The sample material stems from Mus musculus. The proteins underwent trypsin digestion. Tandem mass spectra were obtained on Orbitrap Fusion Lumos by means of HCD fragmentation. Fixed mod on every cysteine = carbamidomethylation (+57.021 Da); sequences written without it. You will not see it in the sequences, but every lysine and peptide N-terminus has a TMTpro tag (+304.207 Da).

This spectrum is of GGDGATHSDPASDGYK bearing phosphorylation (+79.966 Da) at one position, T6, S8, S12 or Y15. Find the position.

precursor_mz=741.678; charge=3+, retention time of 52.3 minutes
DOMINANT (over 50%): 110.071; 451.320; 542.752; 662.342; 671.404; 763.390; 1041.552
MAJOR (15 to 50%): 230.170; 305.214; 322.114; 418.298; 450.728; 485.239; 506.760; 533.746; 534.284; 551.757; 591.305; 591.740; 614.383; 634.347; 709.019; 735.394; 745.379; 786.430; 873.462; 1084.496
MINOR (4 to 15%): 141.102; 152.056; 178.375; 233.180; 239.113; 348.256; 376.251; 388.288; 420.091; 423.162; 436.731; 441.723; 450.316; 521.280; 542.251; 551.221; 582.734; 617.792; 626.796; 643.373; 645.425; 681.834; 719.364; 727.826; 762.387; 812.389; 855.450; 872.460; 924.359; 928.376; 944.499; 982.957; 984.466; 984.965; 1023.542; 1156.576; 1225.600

The modified residue is S8: GGDGATHS(+79.97)DPASDGYK. Ion(s) b7²⁺ at 450.728 and b6 at 763.390: match for S8, no match for T6. b9²⁺ at 591.740, y5 at 873.462 and y7 at 1041.552 will fit S8 but will not fit S12. Supporting ion data: y3 at 671.404, y5 at 873.462 and y7 at 1041.552. Fit: S8, not Y15.

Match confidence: high, 99%
Labelled peaks: 542.75 (b9-H3PO4²⁺); 671.40 (y3); 451.32 (y1); 763.39 (b6); 1041.55 (y7); 110.07 (Imm-H); 662.34 (b5); 534.28 (b3); 745.38 (b6-H2O); 873.46 (y5); 305.21 (cleaved tag); 485.24 (b8-H3PO4²⁺); 786.43 (y4); 591.74 (b9²⁺); 709.02 (parent-H3PO4³⁺); 1084.50 (b9-H3PO4); 614.38 (y2); 591.31 (b4); 634.35 (a5); 450.73 (b7²⁺); 735.39 (a6); 944.50 (y6); 441.72 (b7-H2O²⁺); 681.83 (y10-H3PO4²⁺); 239.11 (int. TH); 420.09 (int. HS(+79.97)D); 626.80 (b11-H3PO4²⁺); 727.83 (b13-H3PO4²⁺); 1156.58 (y8); 582.73 (b9-H2O²⁺); 521.28 (y7²⁺); 1023.54 (y7-H2O); 1225.60 (y9-H3PO4); 855.45 (y5-H2O)